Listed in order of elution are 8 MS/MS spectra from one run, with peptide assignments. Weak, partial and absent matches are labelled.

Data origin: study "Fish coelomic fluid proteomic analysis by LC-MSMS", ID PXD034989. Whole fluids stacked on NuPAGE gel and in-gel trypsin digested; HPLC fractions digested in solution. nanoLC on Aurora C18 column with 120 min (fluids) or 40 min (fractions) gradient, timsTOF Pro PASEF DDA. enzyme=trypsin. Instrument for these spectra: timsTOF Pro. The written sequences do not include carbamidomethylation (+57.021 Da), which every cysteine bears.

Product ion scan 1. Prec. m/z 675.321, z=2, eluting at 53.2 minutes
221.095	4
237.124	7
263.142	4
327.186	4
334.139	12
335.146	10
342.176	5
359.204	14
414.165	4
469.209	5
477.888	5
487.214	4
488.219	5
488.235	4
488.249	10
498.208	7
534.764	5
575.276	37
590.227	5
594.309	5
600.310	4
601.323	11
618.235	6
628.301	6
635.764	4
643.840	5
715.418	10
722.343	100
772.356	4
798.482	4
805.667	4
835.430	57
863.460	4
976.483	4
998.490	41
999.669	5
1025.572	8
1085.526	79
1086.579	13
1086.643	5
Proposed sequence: TYSYLFSEPSR 0.99
Mods: none | Calculated monoisotopic mass: 1348.6299 Da | Residues whose order the peaks leave open: T1-Y2, P9-R11
What each peak is: 237.12 a2, 334.14 b3-H2O, 342.18 y3-NH3, 359.20 y3, 414.17 internal YSY, 488.25 y4, 534.76 y9-NH3(2+), 575.28 y5, 628.30 b5, 722.34 y6, 835.43 y7, 998.49 y8, 1085.53 y9

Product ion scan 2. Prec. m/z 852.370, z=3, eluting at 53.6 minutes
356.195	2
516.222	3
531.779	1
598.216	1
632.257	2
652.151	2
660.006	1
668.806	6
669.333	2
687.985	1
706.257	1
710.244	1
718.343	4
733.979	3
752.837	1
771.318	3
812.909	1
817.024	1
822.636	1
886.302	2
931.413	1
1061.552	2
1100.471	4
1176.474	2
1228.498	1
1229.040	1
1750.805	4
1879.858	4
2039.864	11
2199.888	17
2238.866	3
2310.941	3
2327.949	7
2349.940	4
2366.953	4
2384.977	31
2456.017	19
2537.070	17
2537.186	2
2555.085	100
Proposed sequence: VAGQCCEEWVCDDGKDTDIIGK 0.99
Mods: only the fixed ones | Calculated monoisotopic mass: 2554.0774 Da | Residues whose order the peaks leave open: E8-W9, C11-D12, D13-I19, G21-K22
What each peak is: 356.20 b4, 516.22 b5, 668.81 y12(2+), 718.34 y13(2+), 931.41 y16-H2O(2+), 1061.55 y10, 1100.47 y18(2+), 1176.47 b20(2+), 1228.50 y21(2+), 1750.81 y15, 1879.86 y16, 2039.86 y17, 2199.89 y18, 2238.87 b19, 2310.94 y19-NH3, 2327.95 y19, 2366.95 y20-H2O, 2384.98 y20, 2456.02 y21, 2555.09 parent

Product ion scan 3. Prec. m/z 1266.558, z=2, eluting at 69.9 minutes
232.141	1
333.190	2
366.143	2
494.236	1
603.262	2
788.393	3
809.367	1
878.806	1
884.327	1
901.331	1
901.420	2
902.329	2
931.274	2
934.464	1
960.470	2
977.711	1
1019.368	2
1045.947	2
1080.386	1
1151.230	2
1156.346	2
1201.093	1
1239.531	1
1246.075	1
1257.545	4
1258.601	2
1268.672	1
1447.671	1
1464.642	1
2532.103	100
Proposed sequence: VTCGLSGITAAQCQAISCCFDGR 0.90
Mods: only the fixed ones | Calculated monoisotopic mass: 2531.1025 Da | Residues whose order the peaks leave open: V1-I8, T9-Q14, A15-I16, S17-C19, F20-D21, G22-R23
What each peak is: 232.14 y2, 494.24 y4, 788.39 b8, 901.33 y7, 1257.55 parent-H2O(2+), 1447.67 b14, 2532.10 parent

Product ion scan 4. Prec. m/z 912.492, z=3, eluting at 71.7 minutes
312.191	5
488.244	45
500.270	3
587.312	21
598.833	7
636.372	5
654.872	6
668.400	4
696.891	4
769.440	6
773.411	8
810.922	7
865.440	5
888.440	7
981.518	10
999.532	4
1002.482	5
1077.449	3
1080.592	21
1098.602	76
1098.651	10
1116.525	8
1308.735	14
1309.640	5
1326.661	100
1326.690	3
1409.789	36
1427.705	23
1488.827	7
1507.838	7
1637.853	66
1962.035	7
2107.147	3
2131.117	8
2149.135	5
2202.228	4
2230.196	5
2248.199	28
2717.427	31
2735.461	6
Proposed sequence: TEVTKPLETVPLTPLNNDSVVPDTR 0.45 / TEVTKPLETVPLTPINNDSVVPDTR 0.45
I/L variants: identical fragment masses.
What each peak is (best match): 312.19 internal PLT, 488.24 y4, 500.27 b9(2+), 587.31 y5, 636.37 internal PLTPLN, 654.87 b12(2+), 769.44 b7, 773.41 y7, 888.44 y8, 981.52 b9-H2O, 999.53 b9, 1002.48 y9, 1080.59 b10-H2O, 1098.60 b10, 1116.53 y10, 1308.74 b12, 1309.64 y12-NH3, 1326.66 y12, 1409.79 b13, 1427.71 y13, 1488.83 b14-H2O, 1637.85 y15, 2131.12 b20-H2O, 2149.14 b20, 2230.20 b21-H2O, 2248.20 b21

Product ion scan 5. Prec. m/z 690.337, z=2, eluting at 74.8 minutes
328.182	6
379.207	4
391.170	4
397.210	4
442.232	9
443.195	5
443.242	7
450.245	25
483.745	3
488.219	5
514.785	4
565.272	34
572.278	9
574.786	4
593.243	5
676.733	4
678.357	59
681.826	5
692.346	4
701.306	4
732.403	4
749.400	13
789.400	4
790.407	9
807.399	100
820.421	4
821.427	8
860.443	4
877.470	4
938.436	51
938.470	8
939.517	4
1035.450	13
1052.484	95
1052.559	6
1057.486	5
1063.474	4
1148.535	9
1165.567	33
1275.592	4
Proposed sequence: DVINMELDAGFR 0.99
Mods: none | Calculated monoisotopic mass: 1378.6551 Da | Residues whose order the peaks leave open: D1-V2, G10-R12
What each peak is: 328.18 b3, 379.21 y3, 442.23 b4, 450.25 y4, 488.22 internal INME, 565.27 y5, 678.36 y6, 681.83 parent-NH3(2+), 807.40 y7, 938.44 y8, 1035.45 y9-NH3, 1052.48 y9, 1148.54 y10-NH3, 1165.57 y10

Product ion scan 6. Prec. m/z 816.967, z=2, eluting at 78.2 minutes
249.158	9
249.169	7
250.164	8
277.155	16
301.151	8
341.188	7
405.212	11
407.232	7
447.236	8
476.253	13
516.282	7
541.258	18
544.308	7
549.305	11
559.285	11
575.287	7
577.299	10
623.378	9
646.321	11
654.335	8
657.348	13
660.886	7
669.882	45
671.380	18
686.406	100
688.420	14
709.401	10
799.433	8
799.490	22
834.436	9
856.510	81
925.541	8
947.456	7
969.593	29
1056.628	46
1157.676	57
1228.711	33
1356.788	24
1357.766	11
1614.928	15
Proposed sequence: YIQATSLGLPLEISK 0.99
Mods: none | Calculated monoisotopic mass: 1631.9134 Da | Residues whose order the peaks leave open: Y1-I2, P10-L11, E12-K15
What each peak is: 249.16 a2, 277.16 b2, 301.15 internal QAT, 405.21 b3, 476.25 b4, 549.31 a5, 559.29 b5-H2O, 577.30 b5, 646.32 b6-H2O, 669.88 y13-H2O(2+), 686.41 y6, 799.49 y7, 834.44 b8, 856.51 y8, 969.59 y9, 1056.63 y10, 1157.68 b11, 1228.71 y12, 1356.79 y13

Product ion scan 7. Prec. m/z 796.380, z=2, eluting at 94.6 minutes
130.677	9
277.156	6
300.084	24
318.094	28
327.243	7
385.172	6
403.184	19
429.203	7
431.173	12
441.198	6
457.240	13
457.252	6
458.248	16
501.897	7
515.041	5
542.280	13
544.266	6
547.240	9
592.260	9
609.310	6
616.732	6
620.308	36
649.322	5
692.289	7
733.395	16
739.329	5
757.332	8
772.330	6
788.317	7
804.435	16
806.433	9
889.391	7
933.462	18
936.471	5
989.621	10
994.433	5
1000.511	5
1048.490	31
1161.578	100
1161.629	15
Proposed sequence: DSDIIDEAIYYFK 0.99
Mods: none | Calculated monoisotopic mass: 1590.7454 Da | Residues whose order the peaks leave open: D1-D3, Y11-K13
What each peak is: 277.16 y2-NH3, 300.08 b3-H2O, 318.09 b3, 403.18 a4, 431.17 b4, 457.24 y3, 544.27 b5, 620.31 y4, 733.40 y5, 788.32 b7, 804.44 y6, 933.46 y7, 1048.49 y8, 1161.58 y9

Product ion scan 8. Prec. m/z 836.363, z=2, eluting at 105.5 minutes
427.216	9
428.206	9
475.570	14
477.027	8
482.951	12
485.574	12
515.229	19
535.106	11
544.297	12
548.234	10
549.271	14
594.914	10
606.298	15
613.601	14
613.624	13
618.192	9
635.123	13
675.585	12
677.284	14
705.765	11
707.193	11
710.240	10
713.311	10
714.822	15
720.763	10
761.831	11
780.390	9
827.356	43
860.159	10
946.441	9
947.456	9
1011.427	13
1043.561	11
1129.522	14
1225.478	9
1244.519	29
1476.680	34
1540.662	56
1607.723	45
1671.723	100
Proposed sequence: MPQASFQEM[Oxidation]GGMVDK 0.90
Mods: oxidation on M9 | Calculated monoisotopic mass: 1670.7102 Da | Residues whose order the peaks leave open: P2-A4, F6-M9, G11-K15
What each peak is: 515.23 b5, 549.27 y5, 606.30 y6, 713.31 y13-H2O(2+), 761.83 y14-H2O(2+), 827.36 parent-H2O(2+), 1244.52 y11, 1476.68 y14-CH4SO, 1540.66 y14, 1671.72 parent